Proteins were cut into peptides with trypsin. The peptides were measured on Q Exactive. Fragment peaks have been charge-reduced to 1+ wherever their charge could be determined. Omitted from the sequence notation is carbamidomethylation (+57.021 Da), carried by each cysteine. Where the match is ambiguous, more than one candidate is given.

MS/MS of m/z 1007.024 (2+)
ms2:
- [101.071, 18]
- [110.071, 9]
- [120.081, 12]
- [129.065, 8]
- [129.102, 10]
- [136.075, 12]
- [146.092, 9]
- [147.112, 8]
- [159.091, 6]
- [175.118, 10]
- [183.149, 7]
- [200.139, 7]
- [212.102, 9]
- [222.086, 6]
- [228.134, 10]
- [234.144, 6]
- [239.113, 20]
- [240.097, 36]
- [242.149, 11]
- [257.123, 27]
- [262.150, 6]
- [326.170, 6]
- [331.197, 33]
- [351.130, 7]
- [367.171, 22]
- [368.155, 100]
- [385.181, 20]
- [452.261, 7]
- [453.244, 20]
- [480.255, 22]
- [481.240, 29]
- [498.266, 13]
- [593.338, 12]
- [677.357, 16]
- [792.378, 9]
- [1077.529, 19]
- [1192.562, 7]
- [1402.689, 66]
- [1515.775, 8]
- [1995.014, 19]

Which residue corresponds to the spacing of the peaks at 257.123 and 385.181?
A gap of 128.058 fits glutamine (Q), residue mass 128.059.

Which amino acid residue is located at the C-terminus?
Arginine (R)

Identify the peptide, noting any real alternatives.
QQQILPIDWVDNSTISR [99%]

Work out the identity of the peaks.
b3-NH3 (368.155), y12 (1402.689), b2-NH3 (240.097), b4-NH3 (481.240), b2 (257.123), b3-H2O (367.171), b4-H2O (480.255), b2-H2O (239.113), b3 (385.181), y9 (1077.529), a1 (101.071), y6 (677.357), b4 (498.266), b5-H2O (593.338), internal QI (242.149), y1 (175.118), y7 (792.378), y13 (1515.775), y10 (1192.562), internal PID (326.170), Imm-W (159.091), y2 (262.150)

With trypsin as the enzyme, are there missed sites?
No missed sites.